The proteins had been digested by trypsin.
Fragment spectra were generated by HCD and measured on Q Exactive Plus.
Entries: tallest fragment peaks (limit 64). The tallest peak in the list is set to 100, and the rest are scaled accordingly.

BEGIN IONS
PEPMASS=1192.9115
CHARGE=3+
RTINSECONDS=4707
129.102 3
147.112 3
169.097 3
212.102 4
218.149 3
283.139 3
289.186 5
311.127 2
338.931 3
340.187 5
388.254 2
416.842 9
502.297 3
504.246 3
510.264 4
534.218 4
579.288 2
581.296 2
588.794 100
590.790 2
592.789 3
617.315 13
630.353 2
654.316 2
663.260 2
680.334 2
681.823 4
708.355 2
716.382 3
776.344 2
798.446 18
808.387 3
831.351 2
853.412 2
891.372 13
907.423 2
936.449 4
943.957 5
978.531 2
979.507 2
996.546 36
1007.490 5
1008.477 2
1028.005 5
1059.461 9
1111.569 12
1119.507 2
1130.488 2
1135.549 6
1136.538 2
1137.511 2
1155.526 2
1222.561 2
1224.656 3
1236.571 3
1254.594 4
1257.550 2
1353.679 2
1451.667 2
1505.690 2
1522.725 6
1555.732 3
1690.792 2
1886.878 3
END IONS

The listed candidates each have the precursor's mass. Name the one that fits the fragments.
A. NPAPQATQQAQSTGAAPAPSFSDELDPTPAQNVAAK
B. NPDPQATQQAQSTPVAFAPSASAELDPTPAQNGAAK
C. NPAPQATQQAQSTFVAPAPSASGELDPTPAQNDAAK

(A)

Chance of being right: 99%
Annotated peaks:
m/z 996.546: y10
m/z 798.446: y8
m/z 1111.569: y11
m/z 1135.549: b11
m/z 1522.725: b16
m/z 289.186: y3
m/z 943.957: y18^2
m/z 1007.490: b10
m/z 1028.005: y20^2
m/z 212.102: b2
m/z 534.218: int(PSFSD)
m/z 510.264: int(PAQNV)
m/z 936.449: b9
m/z 502.297: y5
m/z 1224.656: y12
m/z 147.112: y1
m/z 218.149: y2
m/z 169.097: int(PA)
m/z 129.102: y1-18
m/z 283.139: b3
m/z 808.387: b8
m/z 1353.679: y13
m/z 1505.690: b16-17
m/z 1222.561: b12
m/z 1690.792: b18
m/z 388.254: y4
m/z 680.334: b7
m/z 1451.667: b15
m/z 654.316: int(PQATQQ)
m/z 579.288: b6
m/z 979.507: y10-17
m/z 978.531: y10-18
m/z 630.353: y6
m/z 663.260: int(PSFSDE)